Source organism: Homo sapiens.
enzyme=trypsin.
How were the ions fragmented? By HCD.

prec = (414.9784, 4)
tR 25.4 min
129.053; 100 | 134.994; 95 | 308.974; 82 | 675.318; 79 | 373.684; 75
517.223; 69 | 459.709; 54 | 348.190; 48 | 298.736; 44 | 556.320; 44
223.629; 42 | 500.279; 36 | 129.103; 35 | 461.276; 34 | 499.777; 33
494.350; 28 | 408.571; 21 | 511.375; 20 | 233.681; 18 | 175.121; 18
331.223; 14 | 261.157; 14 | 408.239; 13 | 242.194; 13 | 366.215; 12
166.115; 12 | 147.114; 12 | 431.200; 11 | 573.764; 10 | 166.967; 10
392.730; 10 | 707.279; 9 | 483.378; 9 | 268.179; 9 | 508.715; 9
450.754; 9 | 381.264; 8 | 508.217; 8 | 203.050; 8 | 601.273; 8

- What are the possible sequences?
  KRLLIDGDGAGDDRR
Confidence in the match: high

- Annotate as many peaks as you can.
  373.684 = y7 2+, 517.223 = y10 2+, 459.709 = y9 2+, 223.629 = y3 2+, 494.350 = b4-NH3, 511.375 = b4, 175.121 = y1, 331.223 = y2, 366.215 = b11 3+, 166.115 = y2 2+, 431.200 = y8 2+, 573.764 = y11 2+, 483.378 = a4, 268.179 = b2-NH3, 508.715 = y10-H2O 2+ isotope, 381.264 = b3-NH3, 508.217 = y10-H2O 2+, 601.273 = y5-NH3

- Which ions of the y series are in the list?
  y1, y2, y3, y7, y8, y9, y10 and y11.

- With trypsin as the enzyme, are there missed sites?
  The peptide has 3, after K1, R2 and R14.